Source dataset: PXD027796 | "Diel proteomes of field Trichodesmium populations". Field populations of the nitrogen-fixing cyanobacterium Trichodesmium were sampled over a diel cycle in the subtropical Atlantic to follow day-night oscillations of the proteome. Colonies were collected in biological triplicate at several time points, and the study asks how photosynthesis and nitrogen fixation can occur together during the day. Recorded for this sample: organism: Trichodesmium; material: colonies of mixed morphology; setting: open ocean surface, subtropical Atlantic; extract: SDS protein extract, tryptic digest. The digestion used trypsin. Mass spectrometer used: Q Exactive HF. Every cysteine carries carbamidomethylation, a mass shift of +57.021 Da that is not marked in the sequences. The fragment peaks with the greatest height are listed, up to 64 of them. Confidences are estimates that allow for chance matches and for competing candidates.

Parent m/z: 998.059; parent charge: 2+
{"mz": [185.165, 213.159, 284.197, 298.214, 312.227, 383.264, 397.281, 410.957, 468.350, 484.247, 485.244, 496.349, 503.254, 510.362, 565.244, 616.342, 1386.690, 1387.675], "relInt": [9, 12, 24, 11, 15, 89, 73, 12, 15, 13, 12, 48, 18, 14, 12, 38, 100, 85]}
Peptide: LVVALLPDESAATVIQNNK (very likely)
Mods: none
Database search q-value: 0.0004
Observed mass: 1994.103 Da
Order not fixed by the main ion series: L1-V2, P7-V14, Q16-K19
Fragment ions:
ion	m/z
a_2+	185.165
b_2+	213.159
int VAL	284.197
int ALL	298.214
b_3+	312.227
b_4+	383.264
int VALL	397.281
a_5+	468.350
y_4-H2O+	485.244
b_5+	496.349
y_4+	503.254
y_5+	616.342
y_13+	1386.690